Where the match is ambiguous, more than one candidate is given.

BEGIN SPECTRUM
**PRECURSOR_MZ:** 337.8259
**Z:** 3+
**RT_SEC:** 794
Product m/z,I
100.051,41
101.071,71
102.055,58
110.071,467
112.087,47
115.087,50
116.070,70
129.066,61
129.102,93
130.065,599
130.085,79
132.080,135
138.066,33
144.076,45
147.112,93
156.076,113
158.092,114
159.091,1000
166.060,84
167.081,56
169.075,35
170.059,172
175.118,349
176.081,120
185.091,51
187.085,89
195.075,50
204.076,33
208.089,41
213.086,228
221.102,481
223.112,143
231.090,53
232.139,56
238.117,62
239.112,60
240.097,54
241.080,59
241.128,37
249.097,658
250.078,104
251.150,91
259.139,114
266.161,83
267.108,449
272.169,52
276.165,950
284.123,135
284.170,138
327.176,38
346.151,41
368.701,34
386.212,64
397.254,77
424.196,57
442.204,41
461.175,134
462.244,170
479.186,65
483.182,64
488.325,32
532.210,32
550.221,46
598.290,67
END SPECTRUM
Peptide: EHPDAWTR
Confidence in the match: 0.99
Other candidates: none found
Molecular formula: C44H62N14O14 | Theoretical neutral mass: 1010.4570 Da | Taxon: Homo sapiens | Neutral mass: 1010.456 Da | Residues whose order the peaks leave open: E1-H2, P3-D4
Ions assigned:
ion	m/z
y1	175.118
y2	276.165
y3	462.244
b2	267.108
b4	479.186
b4++	240.097
b5	550.221
y1-NH3	158.092
y2-NH3	259.139
y3-NH3++	223.112
b2-H2O	249.097
b3-H2O	346.151
b4-H2O	461.175
b4-H2O++	231.090
b5-H2O	532.210
a1	102.055
a2	239.112
int(PD-CO)	185.091
int(PD)	213.086
int(PDA)	284.123
imm. H	110.071
imm. R-NH3	112.087
imm. W	159.091

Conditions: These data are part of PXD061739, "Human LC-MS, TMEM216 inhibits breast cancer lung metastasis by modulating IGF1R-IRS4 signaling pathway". The sample was obtained from Homo sapiens. Sample details: strain: 293FT; material: cells; genotype: Flag-TMEM216 expression; treatment: Flag pull-down, bait TMEM216; extract: anti-Flag affinity eluate, SDS-PAGE gel band. Digestion: trypsin. Acquisition: HCD on Q Exactive.